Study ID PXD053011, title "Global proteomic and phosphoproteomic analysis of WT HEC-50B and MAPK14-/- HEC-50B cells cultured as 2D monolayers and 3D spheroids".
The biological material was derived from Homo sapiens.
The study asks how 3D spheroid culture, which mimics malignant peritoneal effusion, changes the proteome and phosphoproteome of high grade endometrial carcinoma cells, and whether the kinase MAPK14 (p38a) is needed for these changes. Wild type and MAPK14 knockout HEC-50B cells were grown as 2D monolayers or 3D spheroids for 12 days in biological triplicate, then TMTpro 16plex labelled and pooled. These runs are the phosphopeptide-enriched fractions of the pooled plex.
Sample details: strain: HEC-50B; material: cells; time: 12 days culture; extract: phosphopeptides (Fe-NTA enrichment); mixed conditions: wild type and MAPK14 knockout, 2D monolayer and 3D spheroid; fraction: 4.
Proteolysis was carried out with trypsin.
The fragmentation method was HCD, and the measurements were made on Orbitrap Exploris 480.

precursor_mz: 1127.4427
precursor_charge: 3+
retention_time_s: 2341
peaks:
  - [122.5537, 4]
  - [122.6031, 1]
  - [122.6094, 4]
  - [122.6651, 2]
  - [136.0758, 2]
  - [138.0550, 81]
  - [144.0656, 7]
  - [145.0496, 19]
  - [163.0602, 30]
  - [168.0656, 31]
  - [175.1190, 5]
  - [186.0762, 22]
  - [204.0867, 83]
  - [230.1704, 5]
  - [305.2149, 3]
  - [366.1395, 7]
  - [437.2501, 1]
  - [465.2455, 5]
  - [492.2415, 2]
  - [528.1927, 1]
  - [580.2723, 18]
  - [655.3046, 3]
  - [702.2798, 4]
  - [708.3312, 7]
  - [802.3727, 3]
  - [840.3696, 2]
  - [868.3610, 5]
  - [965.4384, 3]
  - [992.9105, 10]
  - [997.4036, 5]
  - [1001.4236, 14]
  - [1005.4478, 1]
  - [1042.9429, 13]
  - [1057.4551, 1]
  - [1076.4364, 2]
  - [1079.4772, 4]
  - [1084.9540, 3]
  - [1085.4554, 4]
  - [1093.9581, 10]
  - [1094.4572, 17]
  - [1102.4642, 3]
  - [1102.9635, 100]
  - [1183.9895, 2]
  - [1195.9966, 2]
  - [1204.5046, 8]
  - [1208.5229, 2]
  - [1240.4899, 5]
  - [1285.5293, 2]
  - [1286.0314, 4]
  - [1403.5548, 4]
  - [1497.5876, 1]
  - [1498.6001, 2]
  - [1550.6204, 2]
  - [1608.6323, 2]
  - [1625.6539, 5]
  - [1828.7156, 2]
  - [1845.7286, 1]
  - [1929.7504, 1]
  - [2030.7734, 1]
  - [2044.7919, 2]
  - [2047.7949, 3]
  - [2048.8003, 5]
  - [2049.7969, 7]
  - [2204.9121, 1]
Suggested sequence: [+304.2071]-C[+57.0215]DQC[+57.0215]EENYFYN[+1378.4757]R
Est. probability: 90%
Modified residues: a TMTpro tag on the N-terminus, carbamidomethylation on C1, carbamidomethylation on C4 and an N-glycan of composition HexNAc2Hex6 on N11; Calculated monoisotopic mass: 3379.3074 Da; Matched intensity: 70%; Bonds covered: 9 of 11; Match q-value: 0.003; From protein: Laminin subunit gamma-1 (LAMC1, P11047); Protein's organism: Homo sapiens; Neutral mass: 3379.306 Da; Residues the ladder does not order: E6-N7, Y10-N11
Peak assignments: 175.12 y1+, 1005.45 y7+, 465.25 b1+, 580.27 b2+, 708.33 b3+, 868.36 b4+, 997.40 b5+, 1240.49 b7+, 1403.55 b8+, 1550.62 b9+, 437.25 a1+, 840.37 a4+, 138.06 ox HexNAc fragment, 144.07 ox HexNAc fragment, 168.07 ox HexNAc-2H2O, 186.08 ox HexNAc-H2O, 204.09 ox HexNAc, 366.14 ox HexHexNAc, 528.19 ox Hex2HexNAc, 1001.42 Y0++, 1102.96 Y1++, 1204.50 Y2++, 1285.53 Y3++, 2204.91 Y1+, 136.08 imm Y, 305.21 intact tag, 1286.03 Y3++ M+1